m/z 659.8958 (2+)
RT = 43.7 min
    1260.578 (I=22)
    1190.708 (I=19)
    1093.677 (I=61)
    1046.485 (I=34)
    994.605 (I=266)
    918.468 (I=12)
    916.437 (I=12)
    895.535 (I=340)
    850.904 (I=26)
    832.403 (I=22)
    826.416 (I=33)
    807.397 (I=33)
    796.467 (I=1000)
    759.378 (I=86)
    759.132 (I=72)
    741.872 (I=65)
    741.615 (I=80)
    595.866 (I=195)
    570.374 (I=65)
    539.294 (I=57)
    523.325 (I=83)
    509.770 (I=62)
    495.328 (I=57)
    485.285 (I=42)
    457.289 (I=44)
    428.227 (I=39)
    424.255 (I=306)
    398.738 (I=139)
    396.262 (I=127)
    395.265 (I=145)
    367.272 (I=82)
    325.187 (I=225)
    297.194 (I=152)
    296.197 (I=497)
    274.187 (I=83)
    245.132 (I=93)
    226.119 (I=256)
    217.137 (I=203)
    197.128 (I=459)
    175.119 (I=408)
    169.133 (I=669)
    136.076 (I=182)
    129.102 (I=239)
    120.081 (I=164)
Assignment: GAPVVVPELGKPR
Confidence: almost certain
Modified residues: none
Calculated monoisotopic mass: 1317.7769 Da
Precursor error: +0.1 ppm
Share of listed intensity explained: 76%
Bond coverage: 8 of 12
Protein: Nuclear receptor corepressor 2 (Ncor2, Q9WU42)
Location: 1495-1507
Protein's organism: Mus musculus
Residues the ladder does not order: G1-A2, P7-E8, G10-P12
Peak assignments:
175.119  y(1)
457.289  y(4)
570.374  y(5)
796.467  y(7)
398.738  y(7)(2+)
895.535  y(8)
994.605  y(9)
1093.677  y(10)
595.866  y(11)(2+)
226.119  b(3)
325.187  b(4)
424.255  b(5)
523.325  b(6)
297.194  a(4)
396.262  a(5)
495.328  a(6)
169.133  internal-PV-CO
197.128  internal-PV
296.197  internal-PVV
395.265  internal-PVVV

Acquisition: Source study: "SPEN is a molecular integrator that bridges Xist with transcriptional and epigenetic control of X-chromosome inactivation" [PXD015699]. Source organism: Mus musculus. Recorded for this sample: material: nuclear extract; extract: GFP-trap immunoprecipitate. The sample was digested using trypsin. For these measurements the instrument was Q Exactive HF-X and fragmentation was done by HCD.